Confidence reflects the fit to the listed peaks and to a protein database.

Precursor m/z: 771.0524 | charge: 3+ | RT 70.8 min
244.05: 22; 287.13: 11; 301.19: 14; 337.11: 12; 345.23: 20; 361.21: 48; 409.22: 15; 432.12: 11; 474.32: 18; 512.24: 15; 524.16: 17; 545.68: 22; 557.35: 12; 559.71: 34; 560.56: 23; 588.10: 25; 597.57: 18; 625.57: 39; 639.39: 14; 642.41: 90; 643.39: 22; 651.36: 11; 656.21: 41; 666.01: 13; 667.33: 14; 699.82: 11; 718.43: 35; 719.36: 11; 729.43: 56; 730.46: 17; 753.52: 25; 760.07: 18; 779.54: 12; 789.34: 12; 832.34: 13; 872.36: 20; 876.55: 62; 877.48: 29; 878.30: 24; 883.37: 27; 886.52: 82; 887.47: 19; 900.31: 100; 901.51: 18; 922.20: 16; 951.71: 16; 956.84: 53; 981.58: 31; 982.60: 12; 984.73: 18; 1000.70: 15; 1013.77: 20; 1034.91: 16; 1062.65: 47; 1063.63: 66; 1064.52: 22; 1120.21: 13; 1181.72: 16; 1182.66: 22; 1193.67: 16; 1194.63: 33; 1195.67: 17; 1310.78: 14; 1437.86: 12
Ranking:
1. ANTILHEMAHMWFGDLVTPK [99%]
Mods: none | Monoisotopic mass: 2310.1289 Da | Explained intensity: 44% | Bonds covered: 13 of 19
Peak annotations:
244.05	y2
345.23	y3
557.35	y5
729.43	y7
876.55	y8
1062.65	y9
1193.67	y10
597.57	y10^2+
666.01	y11^2+
900.31	y15^2+
956.84	y16^2+
1063.63	y18^2+
287.13	b3
779.54	b7
981.58	b9
559.71	b10^2+
625.57	b11^2+
718.43	b12^2+
1034.91	b18^2+
730.46	y7 iso1
877.48	y8 iso1
982.60	b9 iso1

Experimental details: Origin (species): Cutibacterium granulosum DSM 20700. The sample was digested using trypsin. Run on Orbitrap Fusion Lumos, fragmented with CID. Fragments were measured at unit resolution, so match them within 0.5 m/z.